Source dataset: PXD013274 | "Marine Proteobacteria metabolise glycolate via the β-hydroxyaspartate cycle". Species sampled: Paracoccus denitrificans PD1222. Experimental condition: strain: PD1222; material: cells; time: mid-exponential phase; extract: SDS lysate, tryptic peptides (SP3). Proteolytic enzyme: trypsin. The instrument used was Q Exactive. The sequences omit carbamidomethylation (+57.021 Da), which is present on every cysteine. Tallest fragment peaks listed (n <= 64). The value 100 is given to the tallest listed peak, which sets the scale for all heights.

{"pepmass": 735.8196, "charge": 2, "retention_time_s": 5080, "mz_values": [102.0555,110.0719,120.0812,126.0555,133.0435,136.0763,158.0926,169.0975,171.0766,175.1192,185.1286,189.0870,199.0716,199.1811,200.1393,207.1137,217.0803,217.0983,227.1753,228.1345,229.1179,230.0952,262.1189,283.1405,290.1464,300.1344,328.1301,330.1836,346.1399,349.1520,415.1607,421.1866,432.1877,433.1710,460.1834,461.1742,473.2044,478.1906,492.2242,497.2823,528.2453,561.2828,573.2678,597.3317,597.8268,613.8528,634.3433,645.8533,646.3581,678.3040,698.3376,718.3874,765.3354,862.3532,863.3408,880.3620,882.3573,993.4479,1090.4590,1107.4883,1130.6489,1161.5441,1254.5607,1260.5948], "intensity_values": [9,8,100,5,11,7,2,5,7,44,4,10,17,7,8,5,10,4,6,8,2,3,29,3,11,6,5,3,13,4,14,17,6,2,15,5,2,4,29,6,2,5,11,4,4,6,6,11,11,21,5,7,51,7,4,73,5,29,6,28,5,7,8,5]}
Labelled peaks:
* 175.1192 = y1
* 290.1464 = y2
* 421.1866 = y3
* 492.2242 = y4
* 678.3040 = y5
* 765.3354 = y6
* 880.3620 = y7
* 993.4479 = y8
* 1107.4883 = y9
* 1254.5607 = y10
* 217.0803 = b2
* 478.1906 = b4
* 158.0926 = y1-NH3
* 862.3532 = y7-H2O
* 863.3408 = y7-NH3
* 1090.4590 = y9-NH3
* 199.0716 = b2-H2O
* 346.1399 = b3-H2O
* 460.1834 = b4-H2O
* 573.2678 = b5-H2O
* 102.0555 = a1
* 189.0870 = a2
* 200.1393 = internal-NL-CO
* 228.1345 = internal-NL
* 229.1179 = internal-LD
* 262.1189 = internal-FN
* 349.1520 = internal-SFN
* 120.0812 = imm(F)
Best match: ESFNLDSWAMDR
Posterior probability: 99%
Elemental formula: C63H91N17O22S | Explained intensity: 73% | Backbone bonds with an ion: 10 of 11 | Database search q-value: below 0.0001 | Protein match: Hydrogenobyrinate a,c-diamide synthase (cobB, A1B534) | Residues: 55-66 | Taxon: Paracoccus denitrificans
Likely co-fragmented peptide: LLADHPAPGCEVLICPPATLIHPM(ox)AAR [z=4] - b2 227.1753, y5 561.2828, y6 698.3376, b7 718.3874, b11 1161.5441